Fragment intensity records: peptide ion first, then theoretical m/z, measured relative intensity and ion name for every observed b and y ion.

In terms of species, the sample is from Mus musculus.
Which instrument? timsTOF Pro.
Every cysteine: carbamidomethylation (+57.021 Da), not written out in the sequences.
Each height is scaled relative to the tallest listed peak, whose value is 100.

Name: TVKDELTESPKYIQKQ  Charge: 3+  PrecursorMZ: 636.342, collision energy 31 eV
403.230  42 (y3+)
496.282  51 (y8++)
573.288  68 (b5+)
611.327  37 (y10++)
667.869  58 (y11++)
679.377  28 (y5+)
696.356  50 (b12++)
732.391  22 (y12++)
752.898  89 (b13++)
787.420  58 (b7+)
789.904  78 (y13++)
807.472  8 (y6+)
816.928  34 (b14++)
853.952  100 (y14++)
880.975  59 (b15++)
904.525  8 (y7+)
916.462  8 (b8+)
991.557  26 (y8+)
1003.494  33 (b9+)
1100.547  24 (b10+)

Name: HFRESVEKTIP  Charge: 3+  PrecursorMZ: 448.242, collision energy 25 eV
378.693  57 (b6++)
443.214  57 (b7++)
507.262  99 (b8++)
557.786  100 (b9++)
570.278  42 (b4+)
603.330  51 (y10++)
614.328  51 (b10++)
657.310  35 (b5+)
756.379  42 (b6+)
885.421  69 (b7+)
902.483  25 (y8+)
1013.516  17 (b8+)

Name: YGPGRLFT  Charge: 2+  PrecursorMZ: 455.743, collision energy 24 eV
531.267  3 (b5+)
536.319  19 (y4+)
593.341  44 (y5+)
644.352  14 (b6+)
690.393  100 (y6+)
747.415  78 (y7+)
791.420  22 (b7+)

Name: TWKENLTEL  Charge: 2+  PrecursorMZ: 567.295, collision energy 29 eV
362.192  60 (y3+)
416.229  31 (b3+)
475.276  22 (y4+)
545.272  40 (b4+)
659.315  50 (b5+)
718.362  37 (y6+)
772.399  100 (b6+)
846.457  66 (y7+)
873.446  73 (b7+)
1002.489  88 (b8+)
1032.536  27 (y8+)